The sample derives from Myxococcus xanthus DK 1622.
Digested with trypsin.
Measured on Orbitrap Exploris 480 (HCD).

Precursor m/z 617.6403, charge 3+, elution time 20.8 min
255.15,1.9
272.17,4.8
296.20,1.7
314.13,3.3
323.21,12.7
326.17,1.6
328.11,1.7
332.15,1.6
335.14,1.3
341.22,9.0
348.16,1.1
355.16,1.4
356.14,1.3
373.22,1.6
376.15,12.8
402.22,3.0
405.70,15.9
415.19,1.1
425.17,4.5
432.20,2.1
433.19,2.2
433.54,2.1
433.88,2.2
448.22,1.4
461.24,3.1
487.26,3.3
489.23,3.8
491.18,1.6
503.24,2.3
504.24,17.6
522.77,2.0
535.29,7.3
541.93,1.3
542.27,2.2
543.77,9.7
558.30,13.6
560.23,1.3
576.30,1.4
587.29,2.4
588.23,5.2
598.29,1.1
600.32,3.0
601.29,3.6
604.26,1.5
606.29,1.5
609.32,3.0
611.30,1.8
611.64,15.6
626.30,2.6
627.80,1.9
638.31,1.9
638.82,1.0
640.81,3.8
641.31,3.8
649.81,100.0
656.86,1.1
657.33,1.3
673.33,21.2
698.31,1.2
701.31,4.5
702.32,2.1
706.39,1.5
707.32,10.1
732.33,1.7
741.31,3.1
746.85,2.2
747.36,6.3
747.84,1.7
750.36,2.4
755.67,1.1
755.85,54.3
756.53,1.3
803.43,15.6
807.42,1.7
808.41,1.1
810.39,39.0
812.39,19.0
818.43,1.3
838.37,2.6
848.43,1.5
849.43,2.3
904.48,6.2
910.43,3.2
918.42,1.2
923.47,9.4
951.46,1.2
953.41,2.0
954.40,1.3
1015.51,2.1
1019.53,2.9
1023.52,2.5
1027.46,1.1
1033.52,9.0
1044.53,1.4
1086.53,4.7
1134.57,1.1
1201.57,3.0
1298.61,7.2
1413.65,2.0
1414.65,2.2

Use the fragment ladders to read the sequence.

In neutral form, the 3+ precursor at m/z 617.6403 has a mass of 1849.899 Da.

Reading the y ions from the C-terminus, with water plus a proton (19.018) as the start:
y2 272.17: +253.15 = possibly P + R (order not shown)
y3 373.22: +101.05 = T
y4 487.26: +114.04 = N
y5 558.30: +71.04 = A
y6 673.33: +115.03 = D
y7 810.39: +137.06 = H
y8 923.47: +113.08 = L/I
y9 1086.53: +163.06 = Y
y10 1201.57: +115.04 = D
y11 1298.61: +97.04 = P
y12 1413.65: +115.04 = D
Difference between MH+ and the last y ion: 437.26 = an unassigned stretch

Result: (437.26 Da)DPDYLHDANT(253.15 Da), incomplete where a mass is shown. Each L may be isoleucine.

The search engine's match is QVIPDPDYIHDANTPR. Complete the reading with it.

437.26 = QVIP (calculated 437.264)
253.15 = PR (calculated 253.154)
Total: 1849.896 Da calculated, 1849.899 Da from the precursor.

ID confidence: 0.99
Annotation: 649.81 [y11++] | 755.85 [y13++] | 810.39 [y7] | 673.33 [y6] | 812.39 [y14++] | 504.24 [y13+++] | 405.70 [y7++] | 611.64 [p-H2O+++] | 558.30 [y5] | 376.15 [int(PDY)] | 323.21 [b3-H2O] | 707.32 [y12++] | 543.77 [y9++] | 923.47 [y8] | 341.22 [b3] | 535.29 [b5-H2O] | 1298.61 [y11] | 747.36 [b7-H2O] | 272.17 [y2] | 1086.53 [y9] | 425.17 [int(PDPD)] | 641.31 [y11-H2O++ isotope] | 640.81 [y11-H2O++] | 489.23 [int(PDYI)] | 487.26 [y4] | 910.43 [b8-H2O] | 1201.57 [y10] | 626.30 [int(PDYIH)] | 1023.52 [b9-H2O] | 542.27 [y14+++ isotope] | 746.85 [y13-H2O++] | 1414.65 [y12 isotope] | 1413.65 [y12] | 638.31 [b11-H2O++] | 255.15 [y2-NH3] | 328.11 [int(DPD)] | 373.22 [y3] | 326.17 [int(IPD)] | 491.18 [int(DPDY)] | 541.93 [y14+++] | 698.31 [y12-H2O++]
Probably co-isolated: TTETPSLEMVK/2 at m/z 618.31, with 332.15 [b3] | 433.19 [b4] | 706.39 [y6] | 803.43 [y7] | 904.48 [y8] | 1033.52 [y9] | 1134.57 [y10]